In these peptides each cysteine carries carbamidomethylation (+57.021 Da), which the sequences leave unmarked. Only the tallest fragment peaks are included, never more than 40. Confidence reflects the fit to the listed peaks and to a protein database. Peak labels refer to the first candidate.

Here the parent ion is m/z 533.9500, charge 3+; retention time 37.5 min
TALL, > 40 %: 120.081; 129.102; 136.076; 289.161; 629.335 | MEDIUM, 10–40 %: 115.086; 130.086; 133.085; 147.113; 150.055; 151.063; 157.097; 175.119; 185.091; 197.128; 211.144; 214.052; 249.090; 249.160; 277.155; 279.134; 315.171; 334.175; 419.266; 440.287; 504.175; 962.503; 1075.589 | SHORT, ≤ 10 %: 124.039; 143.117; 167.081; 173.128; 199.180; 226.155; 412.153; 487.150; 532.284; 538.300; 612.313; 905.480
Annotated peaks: 175.119 -> y1, 289.161 -> y2, 532.284 -> y4, 629.335 -> y5, 315.171 -> y5(2+), 905.480 -> y7, 962.503 -> y8, 1075.589 -> y9, 538.300 -> y9(2+), 249.090 -> b2, 412.153 -> b3, 612.313 -> y5-NH3, 185.091 -> b2-CH4SO, 211.144 -> internal IP, 226.155 -> internal PK, 249.160 -> internal YL-CO, 277.155 -> internal YL, 334.175 -> internal LGY, 136.076 -> Y immonium
Candidates, best first:
1. TM(ox)YLLGYIPKDNR, probability 90%
Elemental formula: C72H114N18O21S; Calculated mass: 1598.8127 Da; Share of listed intensity explained: 57%

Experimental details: Derived from Homo sapiens. Digestion protease: trypsin. The fragmentation method was HCD.